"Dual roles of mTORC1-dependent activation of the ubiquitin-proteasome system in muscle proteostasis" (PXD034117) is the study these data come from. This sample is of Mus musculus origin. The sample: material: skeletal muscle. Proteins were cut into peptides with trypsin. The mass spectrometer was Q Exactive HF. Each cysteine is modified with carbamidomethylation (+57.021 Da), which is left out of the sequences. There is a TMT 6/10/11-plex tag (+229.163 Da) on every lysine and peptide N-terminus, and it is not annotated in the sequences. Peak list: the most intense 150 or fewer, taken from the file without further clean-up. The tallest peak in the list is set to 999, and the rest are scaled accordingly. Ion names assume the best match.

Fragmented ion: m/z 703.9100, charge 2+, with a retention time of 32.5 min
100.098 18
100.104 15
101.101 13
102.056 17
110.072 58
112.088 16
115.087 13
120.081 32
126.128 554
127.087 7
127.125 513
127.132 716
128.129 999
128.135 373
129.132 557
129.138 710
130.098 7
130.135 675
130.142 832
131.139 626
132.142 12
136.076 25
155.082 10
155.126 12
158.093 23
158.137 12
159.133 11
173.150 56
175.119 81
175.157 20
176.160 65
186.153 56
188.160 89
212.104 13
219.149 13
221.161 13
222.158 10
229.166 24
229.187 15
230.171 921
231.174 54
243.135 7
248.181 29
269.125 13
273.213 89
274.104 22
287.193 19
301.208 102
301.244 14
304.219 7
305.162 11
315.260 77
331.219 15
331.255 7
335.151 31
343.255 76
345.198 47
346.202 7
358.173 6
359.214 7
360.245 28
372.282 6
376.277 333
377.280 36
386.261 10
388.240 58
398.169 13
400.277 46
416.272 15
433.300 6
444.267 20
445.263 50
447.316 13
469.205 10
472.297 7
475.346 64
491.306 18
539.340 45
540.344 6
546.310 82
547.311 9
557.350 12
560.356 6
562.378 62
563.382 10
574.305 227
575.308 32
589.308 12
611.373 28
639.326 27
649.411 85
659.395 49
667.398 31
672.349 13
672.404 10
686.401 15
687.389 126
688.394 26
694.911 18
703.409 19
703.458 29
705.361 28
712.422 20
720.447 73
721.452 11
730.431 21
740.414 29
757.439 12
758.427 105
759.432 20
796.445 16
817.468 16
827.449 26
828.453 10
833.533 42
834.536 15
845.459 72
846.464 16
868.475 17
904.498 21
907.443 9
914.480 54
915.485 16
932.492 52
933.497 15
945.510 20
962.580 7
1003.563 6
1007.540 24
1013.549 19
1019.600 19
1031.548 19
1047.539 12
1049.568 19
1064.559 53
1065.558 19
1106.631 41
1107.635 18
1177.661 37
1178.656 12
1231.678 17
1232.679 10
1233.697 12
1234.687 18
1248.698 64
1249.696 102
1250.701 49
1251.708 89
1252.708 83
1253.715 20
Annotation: 128.129 [tag reporter]; 230.171 [tag ion]; 130.142 [tag reporter]; 127.132 [tag reporter]; 129.138 [tag reporter]; 130.135 [tag reporter]; 131.139 [tag reporter]; 129.132 [tag reporter]; 126.128 [tag reporter]; 127.125 [tag reporter]; 128.135 [tag reporter]; 376.277 [y1]; 315.260 [a1]; 343.255 [b1]; 231.174 [tag ion 13C]; 1064.559 [y7]; 400.277 [b2]; 539.340 [y2]; 377.280 [y1 13C]; 667.398 [y3]; 740.414 [b5]; 611.373 [b4]; 136.076 [imm Y]; 1007.540 [y6]; 712.422 [a5]; 1065.558 [y7 13C]; 102.056 [imm E]; 868.475 [b6]; 796.445 [y4]; 132.142 [tag reporter 13C]; 1047.539 [y7-17]; 372.282 [a2]; 540.344 [y2 13C]
Suggested sequence: LGPNEQYK - high
Calculated mass: 1405.7971 Da | Explained intensity: 70% | Cleavages seen: 6 of 7 | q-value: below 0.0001 | Residues whose order the peaks leave open: P3-N4